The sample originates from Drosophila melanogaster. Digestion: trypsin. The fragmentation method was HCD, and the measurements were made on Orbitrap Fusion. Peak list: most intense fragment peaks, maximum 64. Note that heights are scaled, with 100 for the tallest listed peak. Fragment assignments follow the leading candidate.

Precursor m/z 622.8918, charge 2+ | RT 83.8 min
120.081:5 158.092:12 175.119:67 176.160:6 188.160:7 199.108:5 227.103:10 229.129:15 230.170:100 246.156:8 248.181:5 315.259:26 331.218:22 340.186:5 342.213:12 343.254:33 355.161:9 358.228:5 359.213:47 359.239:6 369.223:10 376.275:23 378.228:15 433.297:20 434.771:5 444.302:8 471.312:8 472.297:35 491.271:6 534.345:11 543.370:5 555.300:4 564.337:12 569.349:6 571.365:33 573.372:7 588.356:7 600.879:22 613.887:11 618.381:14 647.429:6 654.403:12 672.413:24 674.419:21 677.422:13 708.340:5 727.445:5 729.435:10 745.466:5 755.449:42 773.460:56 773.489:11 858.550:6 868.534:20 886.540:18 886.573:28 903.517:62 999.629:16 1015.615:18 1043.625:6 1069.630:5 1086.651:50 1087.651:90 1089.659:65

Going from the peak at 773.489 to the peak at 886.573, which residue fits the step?
The step is 113.084; leucine or isoleucine (L/I) has residue mass 113.084 and matches it.

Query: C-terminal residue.
Residue: arginine (R).

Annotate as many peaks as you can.
- y1 +R, 175.12
- y2 +A, 246.16
- y3 +L, 359.24
- y5 +TI, 573.37
- y6 +T, 674.42
- y7 +V, 773.49
- y8 +L, 886.57
- b1 +(+229.16)-E, 359.21
- b2 +L, 472.30
- b3 +V, 571.37
- b4 +T, 672.41
- b5 +T, 773.46
- b6 +I, 886.54
- b7 +L, 999.63
- y1-NH3, 158.09
- y2-NH3, 229.13
- y3-NH3, 342.21
- b4-H2O, 654.40
- b5-H2O, 755.45
- b6-H2O, 868.53
- a1, 331.22
- a2, 444.30
- a3, 543.37
- a5, 745.47
- a6, 858.55
- precursor-H2O++, 613.89
- cleaved tag, 230.17

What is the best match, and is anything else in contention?
(+229.16)-ELVTTILAR
Match probability: 0.99

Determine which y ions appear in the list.
y1, y2, y3, y5, y6, y7 and y8.